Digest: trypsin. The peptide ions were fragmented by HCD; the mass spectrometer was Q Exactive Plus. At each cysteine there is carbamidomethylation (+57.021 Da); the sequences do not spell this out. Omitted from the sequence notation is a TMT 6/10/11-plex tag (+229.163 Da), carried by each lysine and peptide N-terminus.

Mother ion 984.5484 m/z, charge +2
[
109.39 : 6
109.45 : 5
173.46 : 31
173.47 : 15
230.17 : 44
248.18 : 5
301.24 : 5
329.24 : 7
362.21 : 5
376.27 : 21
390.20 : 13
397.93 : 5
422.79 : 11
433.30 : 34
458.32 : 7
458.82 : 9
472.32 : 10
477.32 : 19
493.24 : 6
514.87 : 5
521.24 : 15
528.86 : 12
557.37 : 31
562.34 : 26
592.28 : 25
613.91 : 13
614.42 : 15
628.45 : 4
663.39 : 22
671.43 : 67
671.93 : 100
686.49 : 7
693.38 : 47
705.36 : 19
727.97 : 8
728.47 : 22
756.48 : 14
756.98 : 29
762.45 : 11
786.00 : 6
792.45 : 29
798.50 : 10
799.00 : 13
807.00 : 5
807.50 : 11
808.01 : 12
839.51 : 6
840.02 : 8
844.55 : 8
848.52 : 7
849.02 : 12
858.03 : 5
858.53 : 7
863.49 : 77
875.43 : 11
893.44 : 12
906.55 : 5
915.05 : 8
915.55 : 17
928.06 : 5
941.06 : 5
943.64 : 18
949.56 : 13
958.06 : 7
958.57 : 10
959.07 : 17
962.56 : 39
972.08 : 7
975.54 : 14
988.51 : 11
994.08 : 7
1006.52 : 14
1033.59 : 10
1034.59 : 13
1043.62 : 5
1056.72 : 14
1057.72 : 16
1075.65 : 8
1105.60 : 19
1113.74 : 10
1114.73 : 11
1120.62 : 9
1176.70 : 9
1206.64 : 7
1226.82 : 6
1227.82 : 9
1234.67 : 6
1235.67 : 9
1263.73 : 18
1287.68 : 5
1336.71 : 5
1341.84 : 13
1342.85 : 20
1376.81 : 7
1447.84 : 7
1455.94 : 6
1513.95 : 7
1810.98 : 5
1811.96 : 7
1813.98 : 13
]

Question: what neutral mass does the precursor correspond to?
It comes to 1967.082 Da, via (m/z − 1.00728) × 2.

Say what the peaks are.
376.27 is y1 +K, 477.32 is y2 +T, 663.39 is y4 +GE, 762.45 is y5 +V, 1075.65 is y8 +LVT, 1176.70 is y9 +T, 1263.73 is y10 +S, 1376.81 is y11 +L, 1447.84 is y12 +A, 390.20 is b1 +C, 521.24 is b2 +M, 592.28 is b3 +A, 705.36 is b4 +L, 893.44 is b6 +ST, 1006.52 is b7 +L, 1105.60 is b8 +V, 1206.64 is b9 +T, 875.43 is b6-H2O, 988.51 is b7-H2O, 1287.68 is b10-H2O, 362.21 is a1, 493.24 is a2, 975.54 is precursor-H2O²⁺, 230.17 is intact tag

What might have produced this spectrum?
CMALSTLVTVGETK (firm)
Probably mixed in: VKGTVIGIDLGTTNSAVAVMEGK [z=3] - 433.30 is y2, 562.34 is y3, 686.49 is b2, 693.38 is y4, 943.64 is b5, 962.56 is y7, 1033.59 is y8, 1113.74 is b7, 1120.62 is y9, 1226.82 is b8, 1341.84 is b9